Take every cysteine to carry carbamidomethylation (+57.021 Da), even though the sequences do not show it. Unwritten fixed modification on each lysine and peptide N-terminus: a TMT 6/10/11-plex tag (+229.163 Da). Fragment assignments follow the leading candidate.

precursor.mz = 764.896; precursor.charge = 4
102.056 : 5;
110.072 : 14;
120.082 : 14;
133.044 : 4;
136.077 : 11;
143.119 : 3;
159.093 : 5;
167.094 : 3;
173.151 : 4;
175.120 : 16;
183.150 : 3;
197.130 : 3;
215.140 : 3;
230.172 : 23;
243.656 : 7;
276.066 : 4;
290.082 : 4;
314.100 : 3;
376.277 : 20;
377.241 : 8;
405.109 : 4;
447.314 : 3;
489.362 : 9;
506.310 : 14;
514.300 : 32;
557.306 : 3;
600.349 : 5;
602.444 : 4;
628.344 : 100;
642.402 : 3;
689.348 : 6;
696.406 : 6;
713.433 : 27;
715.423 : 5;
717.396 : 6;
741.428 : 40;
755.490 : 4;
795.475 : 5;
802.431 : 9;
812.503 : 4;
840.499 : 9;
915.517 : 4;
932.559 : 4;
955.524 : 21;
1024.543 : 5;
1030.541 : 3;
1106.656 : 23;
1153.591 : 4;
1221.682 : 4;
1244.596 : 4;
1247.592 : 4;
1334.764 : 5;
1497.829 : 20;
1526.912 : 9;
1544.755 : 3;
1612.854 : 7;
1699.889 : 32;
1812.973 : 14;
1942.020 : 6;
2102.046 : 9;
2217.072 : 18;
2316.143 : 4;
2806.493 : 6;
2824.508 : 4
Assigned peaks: 175.120 y1 | 506.310 y4 | 1106.656 y7 | 1221.682 y8 | 1334.764 y9 | 1497.829 y10 | 1612.854 y11 | 1699.889 y12 | 1812.973 y13 | 1942.020 y14 | 2102.046 y15 | 2217.072 y16 | 2316.143 y17 | 377.241 b1 | 514.300 b2 | 628.344 b3 | 741.428 b4 | 840.499 b5 | 955.524 b6 | 1244.596 b8 | 600.349 a3 | 713.433 a4 | 812.503 a5 | 276.066 DC internal | 290.082 CE internal | 405.109 DCE internal | 102.056 immonium E | 110.072 immonium H | 120.082 immonium F | 133.044 immonium C(cam) | 136.077 immonium Y | 230.172 whole tag
Best candidate: FHNLVDCEISDYLDKQDFLAR
Probability: 0.99
Also possible: nothing close
Modifications: only the fixed ones
Chemical formula: C131[13C]8H212N32[15N]2O41S
Backbone bonds with an ion: 16 of 20
Protein match: ADP-L-glycero-D-manno-heptose-6-epimerase (hldD, Q0KDH0)
Protein positions: 40-60
Protein's organism: Cupriavidus necator
Neutral mass: 3055.555 Da
Residues the ladder does not order: K15-D17, F18-A20

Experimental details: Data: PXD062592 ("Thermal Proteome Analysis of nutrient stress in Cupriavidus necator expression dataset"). The sample was prepared from Cupriavidus necator H16. Sample details: strain: H16; material: cells. Digestion protease: trypsin. Mass spectrometer: Q Exactive. These are deconvoluted peaks, so an ion of higher charge, the precursor included, can appear at its 1+ m/z.